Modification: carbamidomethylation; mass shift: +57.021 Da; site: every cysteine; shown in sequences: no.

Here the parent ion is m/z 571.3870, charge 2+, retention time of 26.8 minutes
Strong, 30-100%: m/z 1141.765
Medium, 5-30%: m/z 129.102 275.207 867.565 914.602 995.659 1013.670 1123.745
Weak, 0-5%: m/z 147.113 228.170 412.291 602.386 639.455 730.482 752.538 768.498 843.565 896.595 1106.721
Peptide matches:
* KVAIKVIDKK (99%)
PTMs: none; Elemental formula: C53H100N14O13; Monoisotopic mass: 1140.7594 Da; Share of listed intensity explained: 93%; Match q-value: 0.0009; Protein's organism: Homo sapiens; Measured neutral mass: 1140.759 Da; Order taken from the database: none
Fragment ions:
y1 147.113
y2 275.207
y5 602.386
y6 730.482
y7 843.565
y8 914.602
y9 1013.670
b2 228.170
b4 412.291
b6 639.455
b7 752.538
b8 867.565
b9 995.659
y1-H2O 129.102
y8-H2O 896.595
precursor 1141.765

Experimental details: Material from Homo sapiens was analysed. Digestion enzyme: none used. Spectrometer: Orbitrap Fusion Lumos.